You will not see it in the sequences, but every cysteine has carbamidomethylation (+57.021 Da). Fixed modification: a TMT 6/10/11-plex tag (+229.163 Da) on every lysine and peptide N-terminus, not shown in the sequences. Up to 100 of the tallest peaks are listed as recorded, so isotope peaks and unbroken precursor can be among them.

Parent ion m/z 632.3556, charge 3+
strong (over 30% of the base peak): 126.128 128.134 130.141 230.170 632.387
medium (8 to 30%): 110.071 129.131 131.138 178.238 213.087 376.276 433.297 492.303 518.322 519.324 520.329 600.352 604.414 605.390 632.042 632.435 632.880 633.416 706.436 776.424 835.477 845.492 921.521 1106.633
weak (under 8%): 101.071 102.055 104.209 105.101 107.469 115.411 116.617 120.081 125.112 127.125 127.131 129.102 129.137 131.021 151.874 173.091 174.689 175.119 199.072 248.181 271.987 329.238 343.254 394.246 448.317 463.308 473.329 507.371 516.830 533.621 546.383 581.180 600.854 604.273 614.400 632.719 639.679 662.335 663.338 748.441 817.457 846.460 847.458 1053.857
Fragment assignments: 101.071 Imm-Q; 102.055 Imm-E; 126.128 reporter; 127.125 reporter; 127.131 reporter; 128.134 reporter; 129.131 reporter; 129.137 reporter; 130.141 reporter; 131.138 reporter; 230.170 whole tag; 329.238 b1; 376.276 y1; 433.297 y2; 492.303 b2; 520.329 y3; 605.390 b3; 706.436 b4; 748.441 y5; 835.477 b5; 845.492 y6
Peptide call: VYITESQPDLSGK
Probability correct: 0.99
Also possible: none in contention
Modifications: only the fixed ones
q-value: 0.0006
Residues whose order the peaks leave open: S6-Q7, D9-L10

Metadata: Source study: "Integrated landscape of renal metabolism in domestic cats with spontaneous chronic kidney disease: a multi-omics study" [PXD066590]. This one is from Felis catus. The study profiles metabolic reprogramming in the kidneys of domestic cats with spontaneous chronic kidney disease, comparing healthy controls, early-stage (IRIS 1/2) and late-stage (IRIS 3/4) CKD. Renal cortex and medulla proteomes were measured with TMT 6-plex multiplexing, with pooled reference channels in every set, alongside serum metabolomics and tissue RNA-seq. Enzymatic digestion was performed using trypsin. Note that the instrument was Orbitrap Fusion Lumos.